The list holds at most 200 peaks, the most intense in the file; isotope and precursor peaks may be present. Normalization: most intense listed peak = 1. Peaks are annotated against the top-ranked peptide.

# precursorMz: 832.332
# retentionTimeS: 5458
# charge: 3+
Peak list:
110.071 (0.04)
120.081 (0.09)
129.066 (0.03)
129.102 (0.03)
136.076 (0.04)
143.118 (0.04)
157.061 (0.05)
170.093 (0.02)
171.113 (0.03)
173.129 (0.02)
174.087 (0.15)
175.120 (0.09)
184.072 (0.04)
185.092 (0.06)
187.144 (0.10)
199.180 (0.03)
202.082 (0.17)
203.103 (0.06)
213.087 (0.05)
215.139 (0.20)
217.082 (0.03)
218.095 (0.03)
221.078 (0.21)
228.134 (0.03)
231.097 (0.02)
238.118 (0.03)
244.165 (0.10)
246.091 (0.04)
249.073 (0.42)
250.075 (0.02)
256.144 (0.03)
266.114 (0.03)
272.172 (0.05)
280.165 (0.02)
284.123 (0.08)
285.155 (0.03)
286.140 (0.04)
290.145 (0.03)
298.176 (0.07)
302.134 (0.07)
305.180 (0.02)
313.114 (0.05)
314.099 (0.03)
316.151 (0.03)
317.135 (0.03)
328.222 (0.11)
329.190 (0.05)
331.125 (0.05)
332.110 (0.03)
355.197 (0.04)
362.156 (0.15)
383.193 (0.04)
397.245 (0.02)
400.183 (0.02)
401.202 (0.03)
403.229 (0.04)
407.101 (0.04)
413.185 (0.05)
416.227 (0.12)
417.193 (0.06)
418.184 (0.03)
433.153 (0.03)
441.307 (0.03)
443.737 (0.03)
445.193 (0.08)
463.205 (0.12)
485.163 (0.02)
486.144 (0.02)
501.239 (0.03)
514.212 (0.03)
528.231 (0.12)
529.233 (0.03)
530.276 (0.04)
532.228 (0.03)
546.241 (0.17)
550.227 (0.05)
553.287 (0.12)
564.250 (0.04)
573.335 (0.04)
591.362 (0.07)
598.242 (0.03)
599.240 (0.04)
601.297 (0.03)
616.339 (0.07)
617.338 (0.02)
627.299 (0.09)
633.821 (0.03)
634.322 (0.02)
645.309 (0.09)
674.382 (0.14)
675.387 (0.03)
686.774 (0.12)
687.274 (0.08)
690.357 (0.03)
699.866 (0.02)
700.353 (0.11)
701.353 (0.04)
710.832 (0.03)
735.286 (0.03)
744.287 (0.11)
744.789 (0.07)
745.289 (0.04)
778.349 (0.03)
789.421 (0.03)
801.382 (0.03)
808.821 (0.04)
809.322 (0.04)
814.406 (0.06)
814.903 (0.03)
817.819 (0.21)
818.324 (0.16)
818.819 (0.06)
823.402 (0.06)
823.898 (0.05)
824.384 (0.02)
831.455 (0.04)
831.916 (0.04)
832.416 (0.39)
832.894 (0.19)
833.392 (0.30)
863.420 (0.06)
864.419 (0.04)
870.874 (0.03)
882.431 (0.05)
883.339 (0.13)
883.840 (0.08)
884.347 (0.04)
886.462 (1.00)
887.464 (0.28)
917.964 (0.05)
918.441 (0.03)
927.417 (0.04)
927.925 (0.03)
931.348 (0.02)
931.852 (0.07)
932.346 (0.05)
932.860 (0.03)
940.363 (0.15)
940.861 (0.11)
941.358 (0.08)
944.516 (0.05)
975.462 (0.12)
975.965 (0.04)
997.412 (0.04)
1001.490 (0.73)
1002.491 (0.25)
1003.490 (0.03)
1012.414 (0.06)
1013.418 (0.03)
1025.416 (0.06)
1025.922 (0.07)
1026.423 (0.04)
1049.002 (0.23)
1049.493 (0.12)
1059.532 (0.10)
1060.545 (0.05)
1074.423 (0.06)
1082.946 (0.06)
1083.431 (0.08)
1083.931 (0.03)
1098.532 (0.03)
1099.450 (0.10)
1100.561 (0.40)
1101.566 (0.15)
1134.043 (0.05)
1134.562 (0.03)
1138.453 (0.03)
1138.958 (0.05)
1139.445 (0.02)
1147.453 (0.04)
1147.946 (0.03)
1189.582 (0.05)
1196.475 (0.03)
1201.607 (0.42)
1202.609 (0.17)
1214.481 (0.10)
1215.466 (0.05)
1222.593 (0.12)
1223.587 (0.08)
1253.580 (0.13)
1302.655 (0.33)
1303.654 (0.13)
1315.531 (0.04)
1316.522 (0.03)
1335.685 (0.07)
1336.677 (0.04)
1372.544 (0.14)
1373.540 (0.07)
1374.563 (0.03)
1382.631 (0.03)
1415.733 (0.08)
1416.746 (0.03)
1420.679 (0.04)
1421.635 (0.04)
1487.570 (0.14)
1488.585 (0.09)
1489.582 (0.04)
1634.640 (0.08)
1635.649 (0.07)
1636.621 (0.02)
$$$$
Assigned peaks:
110.071: imm H
120.081: imm F
136.076: imm Y
174.087: a2
175.120: y1
184.072: b2-18
202.082: b2
272.172: y2
285.155: int(GLN)
286.140: int(DGL)
313.114: b3-18
314.099: b3-17
329.190: y3
331.125: b3
332.110: int(SED)
400.183: int(DGLN)
416.227: y4
485.163: b5-18
486.144: b5-17
550.227: y9^2
553.287: y5
598.242: b6-18
599.240: b6-17
686.774: y12^2
687.274: y12^2 isotope
700.353: y6
701.353: y6 isotope
735.286: y13-18^2
744.287: y13^2
744.789: y13^2 isotope
745.289: y13^2 2nd isotope
808.821: y14-18^2
809.322: y14-18^2 isotope
817.819: y14^2
818.324: y14^2 isotope
818.819: y14^2 2nd isotope
863.420: y7
864.419: y7 isotope
883.339: y15^2
883.840: y15^2 isotope
884.347: y15^2 2nd isotope
931.348: y16-18^2
931.852: y16-17^2
932.346: y16-17^2 isotope
940.363: y16^2
940.861: y16^2 isotope
941.358: y16^2 2nd isotope
1012.414: y8
1013.418: y8 isotope
1025.416: y18^2
1025.922: y18^2 isotope
1026.423: y18^2 2nd isotope
1074.423: y19-17^2
1082.946: y19^2
1099.450: y9
1138.453: y20-18^2
1138.958: y20-18^2 isotope
1147.453: y20^2
1147.946: y20^2 isotope
1196.475: y10-18
1214.481: y10
1315.531: y11
1372.544: y12
1373.540: y12 isotope
1487.570: y13
1488.585: y13 isotope
1489.582: y13 2nd isotope
1634.640: y14
1635.649: y14 isotope
Ranked matches:
- NSEDGLNMFDGTDSC(mmts)YFHSGPR: 99%
Monoisotopic mass: 2493.9624 Da
Share of listed intensity explained: 29%
Bond coverage: 19 of 21
Protein match: 1,4-alpha-glucan branching enzyme (Gbe1, A0A0G2JTB2)
Position in protein: 295-316
Organism: Rattus norvegicus
Observed mass: 2493.974 Da
Order not fixed by the main ion series: N1-S2, G5-L6

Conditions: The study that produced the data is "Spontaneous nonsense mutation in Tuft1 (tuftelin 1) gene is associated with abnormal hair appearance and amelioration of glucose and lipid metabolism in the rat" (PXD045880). The sample analysed here came from Rattus norvegicus. Experimental condition: strain: BXH6 recombinant inbred; material: liver; genotype: Tuft1 nonsense mutant. Digestion: trypsin. Acquired on Orbitrap Exploris 480 with HCD.